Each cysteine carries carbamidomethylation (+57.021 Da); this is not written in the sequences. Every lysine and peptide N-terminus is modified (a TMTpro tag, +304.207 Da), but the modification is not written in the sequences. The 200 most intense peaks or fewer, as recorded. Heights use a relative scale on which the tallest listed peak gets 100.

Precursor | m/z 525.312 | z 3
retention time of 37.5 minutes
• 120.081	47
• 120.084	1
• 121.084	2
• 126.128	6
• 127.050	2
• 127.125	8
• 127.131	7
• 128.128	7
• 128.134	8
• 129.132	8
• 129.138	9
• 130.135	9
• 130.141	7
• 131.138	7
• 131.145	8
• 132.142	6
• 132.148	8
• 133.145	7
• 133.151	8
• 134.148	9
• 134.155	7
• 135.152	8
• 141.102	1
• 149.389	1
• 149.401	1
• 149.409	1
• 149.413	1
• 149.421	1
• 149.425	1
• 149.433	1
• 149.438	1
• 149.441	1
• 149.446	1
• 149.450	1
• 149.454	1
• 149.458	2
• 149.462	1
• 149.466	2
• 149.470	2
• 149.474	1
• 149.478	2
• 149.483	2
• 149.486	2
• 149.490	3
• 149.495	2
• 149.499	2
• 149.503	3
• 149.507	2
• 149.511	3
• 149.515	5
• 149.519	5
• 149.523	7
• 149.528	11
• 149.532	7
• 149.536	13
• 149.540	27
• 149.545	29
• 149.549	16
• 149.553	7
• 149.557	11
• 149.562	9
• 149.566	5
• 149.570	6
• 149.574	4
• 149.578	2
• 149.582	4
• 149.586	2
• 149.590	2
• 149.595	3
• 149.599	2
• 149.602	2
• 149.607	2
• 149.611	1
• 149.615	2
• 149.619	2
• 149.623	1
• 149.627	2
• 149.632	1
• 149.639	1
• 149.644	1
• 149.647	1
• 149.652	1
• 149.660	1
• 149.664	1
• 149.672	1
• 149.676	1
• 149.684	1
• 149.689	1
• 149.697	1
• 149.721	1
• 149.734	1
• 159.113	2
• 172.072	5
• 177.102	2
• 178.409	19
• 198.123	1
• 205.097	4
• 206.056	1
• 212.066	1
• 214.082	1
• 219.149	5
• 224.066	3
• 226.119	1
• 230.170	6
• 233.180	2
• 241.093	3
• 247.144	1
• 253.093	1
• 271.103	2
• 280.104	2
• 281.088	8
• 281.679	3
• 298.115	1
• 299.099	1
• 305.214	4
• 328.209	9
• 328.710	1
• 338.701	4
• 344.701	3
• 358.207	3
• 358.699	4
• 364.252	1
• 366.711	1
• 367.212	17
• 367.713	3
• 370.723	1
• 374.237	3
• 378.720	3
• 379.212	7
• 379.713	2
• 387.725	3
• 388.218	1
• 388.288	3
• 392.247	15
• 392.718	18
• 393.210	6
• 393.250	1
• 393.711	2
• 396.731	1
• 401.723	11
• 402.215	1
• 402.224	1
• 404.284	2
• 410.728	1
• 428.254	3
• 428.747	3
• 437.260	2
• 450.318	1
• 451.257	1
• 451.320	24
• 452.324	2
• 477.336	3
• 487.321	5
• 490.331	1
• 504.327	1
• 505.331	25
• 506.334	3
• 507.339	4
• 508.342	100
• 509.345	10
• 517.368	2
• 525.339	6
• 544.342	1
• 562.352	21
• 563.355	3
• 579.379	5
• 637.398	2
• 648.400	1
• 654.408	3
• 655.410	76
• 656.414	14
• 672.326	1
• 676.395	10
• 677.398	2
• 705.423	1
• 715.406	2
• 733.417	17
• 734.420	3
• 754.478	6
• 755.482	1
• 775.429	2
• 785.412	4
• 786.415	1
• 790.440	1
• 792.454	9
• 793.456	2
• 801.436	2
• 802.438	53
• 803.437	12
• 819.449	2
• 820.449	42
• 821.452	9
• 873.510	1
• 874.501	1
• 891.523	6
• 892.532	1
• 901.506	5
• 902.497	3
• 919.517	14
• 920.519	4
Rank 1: SIGNGSVFGK
ID confidence: very high
Modified residues: only the fixed ones
Elemental formula: C58[13C]14H118N14[15N]4O20
Monoisotopic mass: 1572.9121 Da
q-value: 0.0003
From protein: Malate dehydrogenase, cytoplasmic (MDH1, P40925)
Protein positions: 23-32
Protein's organism: Homo sapiens
Precursor neutral mass: 1572.914 Da
Identified fragments: 508.342 y2, 655.410 y3, 802.438 b6-H2O, 120.081 imm(F), 820.449 b6, 505.331 b2, 451.320 y1, 562.352 b3, 733.417 b5, 392.247 b1, 919.517 b7, 656.414 y3 13C, 803.437 b6-H2O 13C, 509.345 y2 13C, 676.395 b4, 134.148 reporter ion, 821.452 b6 13C, 792.454 a6, 130.135 reporter ion, 129.138 reporter ion, 328.209 y3 2+, 129.132 reporter ion, 127.125 reporter ion, 135.152 reporter ion, 132.148 reporter ion, 131.145 reporter ion, 133.151 reporter ion, 128.134 reporter ion, 127.131 reporter ion, 130.141 reporter ion, 128.128 reporter ion, 134.155 reporter ion, 131.138 reporter ion, 133.145 reporter ion, 754.478 y4, 132.142 reporter ion, 126.128 reporter ion, 891.523 a7, 219.149 VF-CO internal, 901.506 b7-H2O, 487.321 b2-H2O, 172.072 GN internal, 305.214 tag ion, 920.519 b7 13C, 205.097 FG internal, 902.497 b7-NH3, 734.420 b5 13C, 477.336 a2, 506.334 b2 13C, 563.355 b3 13C, 452.324 y1 13C, 121.084 imm(F) 13C, 177.102 FG-CO internal, 793.456 a6 13C, 677.398 b4 13C, 715.406 b5-H2O, 637.398 y3-H2O, 892.532 a7 13C, 393.250 b1 13C, 648.400 a4, 755.482 y4 13C, 247.144 VF internal, 705.423 a5, 364.252 a1, 328.710 y3 2+ 13C, 544.342 b3-H2O, 490.331 y2-H2O

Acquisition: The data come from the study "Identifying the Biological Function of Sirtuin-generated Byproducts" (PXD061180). The sample was obtained from Homo sapiens. Digestion protease: trypsin. The spectra come from Orbitrap Fusion Lumos, and fragmentation was by HCD.